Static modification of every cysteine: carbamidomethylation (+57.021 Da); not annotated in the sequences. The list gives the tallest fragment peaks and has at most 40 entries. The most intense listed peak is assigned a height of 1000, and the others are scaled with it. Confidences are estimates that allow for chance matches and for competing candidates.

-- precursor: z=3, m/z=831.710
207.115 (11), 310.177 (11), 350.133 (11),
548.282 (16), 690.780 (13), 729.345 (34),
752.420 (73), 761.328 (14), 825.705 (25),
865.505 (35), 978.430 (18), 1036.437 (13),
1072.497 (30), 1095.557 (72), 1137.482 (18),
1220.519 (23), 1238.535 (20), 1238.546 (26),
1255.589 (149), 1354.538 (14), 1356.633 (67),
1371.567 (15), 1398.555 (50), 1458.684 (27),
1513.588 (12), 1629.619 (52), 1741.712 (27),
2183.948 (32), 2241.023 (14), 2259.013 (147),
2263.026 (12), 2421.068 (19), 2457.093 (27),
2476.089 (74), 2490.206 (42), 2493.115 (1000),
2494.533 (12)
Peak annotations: 310.177 [y2] | 752.420 [y5] | 865.505 [y6] | 1095.557 [y8] | 548.282 [y8^2] | 1255.589 [y9] | 1356.633 [y10] | 729.345 [y11^2] | 1072.497 [y17^2] | 2259.013 [y18] | 350.133 [b3] | 1036.437 [b9] | 1137.482 [b10] | 1238.535 [b11] | 1398.555 [b12] | 1513.588 [b13] | 1741.712 [b15] | 978.430 [b16^2] | 2183.948 [b18] | 2241.023 [y18-18] | 1220.519 [b11-18] | 690.780 [b12-18^2] | 207.115 [a2] | 825.705 [p-18^3] | 2493.115 [p]
Assignment: AYDATTHFETTCDDIK[+86.0368]DIYK
Confidence: 0.85
Mods: hydroxyisobutyrylation on K16 | Chemical formula: C109H161N25O40S | Monoisotopic mass: 2492.1053 Da | Intensity explained: 85% | Protein: Rab GDP dissociation inhibitor beta (Gdi2, Q61598) | Taxon: Mus musculus | Measured neutral mass: 2492.108 Da

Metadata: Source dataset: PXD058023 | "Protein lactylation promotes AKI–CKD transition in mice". Species: Mus musculus. Sample conditions: material: kidney. Digestion: trypsin. Instrument | timsTOF Pro. Note that fragments of known charge are reported as if singly charged.